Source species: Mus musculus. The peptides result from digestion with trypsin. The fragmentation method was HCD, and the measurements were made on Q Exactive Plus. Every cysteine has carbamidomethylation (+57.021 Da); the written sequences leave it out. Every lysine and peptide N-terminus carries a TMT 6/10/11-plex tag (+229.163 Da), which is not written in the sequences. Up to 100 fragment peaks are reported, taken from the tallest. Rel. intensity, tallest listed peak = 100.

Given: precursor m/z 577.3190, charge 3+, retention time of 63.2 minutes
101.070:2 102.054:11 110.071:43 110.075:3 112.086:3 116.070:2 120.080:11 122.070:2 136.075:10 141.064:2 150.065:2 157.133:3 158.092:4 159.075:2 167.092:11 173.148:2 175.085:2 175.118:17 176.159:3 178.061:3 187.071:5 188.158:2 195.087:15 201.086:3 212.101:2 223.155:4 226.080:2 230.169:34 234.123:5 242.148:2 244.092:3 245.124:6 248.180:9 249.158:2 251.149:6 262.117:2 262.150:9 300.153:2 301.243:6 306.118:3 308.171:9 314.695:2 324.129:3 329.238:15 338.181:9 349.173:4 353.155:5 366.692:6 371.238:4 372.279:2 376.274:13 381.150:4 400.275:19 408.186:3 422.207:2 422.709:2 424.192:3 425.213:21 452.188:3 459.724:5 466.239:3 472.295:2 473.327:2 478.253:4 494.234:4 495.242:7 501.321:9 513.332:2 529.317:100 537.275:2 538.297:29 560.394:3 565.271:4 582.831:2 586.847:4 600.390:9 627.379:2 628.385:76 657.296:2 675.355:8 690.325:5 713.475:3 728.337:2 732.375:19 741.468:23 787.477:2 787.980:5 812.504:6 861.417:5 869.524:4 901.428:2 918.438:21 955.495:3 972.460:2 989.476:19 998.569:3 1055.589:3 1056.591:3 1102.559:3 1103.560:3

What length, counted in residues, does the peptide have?
A total of 14 residues.

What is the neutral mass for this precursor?
The calculation (m/z − 1.00728) × 3 returns 1728.935 Da.

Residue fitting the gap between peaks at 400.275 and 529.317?
Observed 129.042, residue mass 129.043, matched to glutamate (E).

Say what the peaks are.
102.054 = imm. E, 110.071 = imm. H, 112.086 = imm. R-NH3, 136.075 = imm. Y, 158.092 = y(1)-NH3, 159.075 = internal GE-CO, 167.092 = internal GH-CO, 175.118 = y(1), 187.071 = internal GE, 195.087 = internal GH, 201.086 = internal AE, 223.155 = internal HL-CO, 226.080 = internal GEG-H2O, 230.169 = whole tag, 242.148 = internal LAG, 244.092 = internal GEG, 245.124 = y(2)-NH3, 251.149 = internal HL, 262.150 = y(2), 300.153 = internal AEV, 301.243 = a(1), 306.118 = internal EGH-H2O, 308.171 = internal GHL, 324.129 = internal EGH, 329.238 = b(1), 338.181 = y(5)^2, 366.692 = y(6)^2, 372.279 = a(2), 381.150 = internal GEGH, 400.275 = b(2), 408.186 = y(3)-NH3, 422.207 = y(7)-H2O^2, 425.213 = y(3), 459.724 = y(8)^2, 495.242 = y(9)^2, 501.321 = a(3), 529.317 = b(3), 538.297 = y(4), 600.390 = a(4), 628.385 = b(4), 675.355 = y(5), 713.475 = a(5), 732.375 = y(6), 741.468 = b(5), 812.504 = b(6), 861.417 = y(7), 869.524 = b(7), 918.438 = y(8), 989.476 = y(9), 998.569 = b(8), 1055.589 = b(9), 1056.591 = b(9) iso1, 1102.559 = y(10), 1103.560 = y(10) iso1

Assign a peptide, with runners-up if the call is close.
VAEVLAGEGHLYSR (prob. 99%)